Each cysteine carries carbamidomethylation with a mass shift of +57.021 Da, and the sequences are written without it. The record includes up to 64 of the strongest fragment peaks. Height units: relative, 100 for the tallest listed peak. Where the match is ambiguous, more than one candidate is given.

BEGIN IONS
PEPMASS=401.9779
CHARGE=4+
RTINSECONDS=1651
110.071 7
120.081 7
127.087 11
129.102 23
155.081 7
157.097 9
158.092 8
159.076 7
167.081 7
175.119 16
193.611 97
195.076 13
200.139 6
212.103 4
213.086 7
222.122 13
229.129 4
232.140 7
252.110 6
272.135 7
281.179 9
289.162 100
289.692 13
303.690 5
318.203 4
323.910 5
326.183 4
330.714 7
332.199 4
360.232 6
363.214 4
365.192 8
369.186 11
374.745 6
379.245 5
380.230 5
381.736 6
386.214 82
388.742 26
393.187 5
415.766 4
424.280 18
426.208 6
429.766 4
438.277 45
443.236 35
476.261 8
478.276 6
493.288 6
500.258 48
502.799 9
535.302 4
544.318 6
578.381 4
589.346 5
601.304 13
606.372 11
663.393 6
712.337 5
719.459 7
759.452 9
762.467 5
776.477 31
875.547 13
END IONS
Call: KLHNILGVETGGPGGR (prob. 99%)
Molecular formula: C69H117N23O21 | Theoretical neutral mass: 1603.8794 Da | Explained intensity: 83% | Neutral mass: 1603.882 Da | Residues the ladder does not order: K1-H3
Peak assignments: 110.07 = Imm-H; 127.09 = b3+++; 129.10 = internal GV-CO; 155.08 = internal GP; 157.10 = internal GV; 158.09 = y1-NH3; 159.08 = internal TG; 175.12 = y1; 193.61 = y4++; 212.10 = internal GGP; 222.12 = y5++; 232.14 = y2; 252.11 = internal HN; 272.14 = y3-NH3; 289.16 = y3; 303.69 = b5++; 360.23 = b6++; 365.19 = internal LHN; 369.19 = y4-NH3; 379.25 = b3; 380.23 = b7-NH3++; 386.21 = y4; 388.74 = b7++; 426.21 = y5-NH3; 429.77 = b8-NH3++; 438.28 = b8++; 443.24 = y5; 476.26 = b4-NH3; 478.28 = internal LHNI; 493.29 = b4; 500.26 = y6; 502.80 = b9++; 544.32 = b10-H2O++; 578.38 = a5; 589.35 = b5-NH3; 601.30 = y7; 606.37 = b5; 712.34 = y8-H2O; 719.46 = b6; 759.45 = b7-NH3; 776.48 = b7; 875.55 = b8

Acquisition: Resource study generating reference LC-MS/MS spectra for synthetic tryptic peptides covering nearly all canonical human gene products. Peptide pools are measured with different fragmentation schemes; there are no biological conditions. Recorded for this sample: run type: standard. The peptide ions were fragmented by HCD. The peptides are synthetic standards.